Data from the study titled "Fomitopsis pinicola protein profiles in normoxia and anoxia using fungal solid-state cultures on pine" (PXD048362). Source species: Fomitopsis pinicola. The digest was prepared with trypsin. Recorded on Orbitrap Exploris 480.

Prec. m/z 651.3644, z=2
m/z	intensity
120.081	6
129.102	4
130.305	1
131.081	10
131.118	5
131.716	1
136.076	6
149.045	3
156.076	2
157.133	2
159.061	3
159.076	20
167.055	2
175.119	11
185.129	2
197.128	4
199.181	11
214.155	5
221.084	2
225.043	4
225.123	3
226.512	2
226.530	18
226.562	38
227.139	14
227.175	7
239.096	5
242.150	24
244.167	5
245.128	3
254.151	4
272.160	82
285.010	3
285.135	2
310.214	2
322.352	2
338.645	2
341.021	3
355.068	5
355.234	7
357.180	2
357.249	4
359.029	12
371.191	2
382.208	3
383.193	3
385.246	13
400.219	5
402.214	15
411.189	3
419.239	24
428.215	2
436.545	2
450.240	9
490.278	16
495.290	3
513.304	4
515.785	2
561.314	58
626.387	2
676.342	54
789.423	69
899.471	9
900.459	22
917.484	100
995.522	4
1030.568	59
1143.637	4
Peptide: SAIIQIDAAPFR
Confidence: near certain, 99%
Other candidates: -
Elemental formula: C59H96N16O17; Monoisotopic mass: 1300.7139 Da; Mass error: +0.2 ppm; From protein: 40S ribosomal protein S8 (FOMPIDRAFT_1022771, S8ECE6); Location: 99-110; Measured neutral mass: 1300.714 Da; Order taken from the database: S1-A2, P10-F11
Fragment annotation: immonium F at 120.081, a2 at 131.081, internal-AI-CO at 157.133, b2 at 159.076, y1 at 175.119, internal-AI at 185.129, internal-II-CO at 199.181, internal-IQ-CO at 214.155, internal-II at 227.175, internal-IQ at 242.150, a3 at 244.167, internal-PF at 245.128, b3-H2O at 254.151, b3 at 272.160, internal-IIQ at 355.234, a4 at 357.249, internal-IDAA at 371.191, b4 at 385.246, y3-NH3 at 402.214, y3 at 419.239, internal-QIDA at 428.215, y8-H2O 2+ at 450.240, y4 at 490.278, b5-H2O at 495.290, b5 at 513.304, y9 2+ at 515.785, y5 at 561.314, b6 at 626.387, y6 at 676.342, y7 at 789.423, y8-H2O at 899.471, y8-NH3 at 900.459, y8 at 917.484, y9 at 1030.568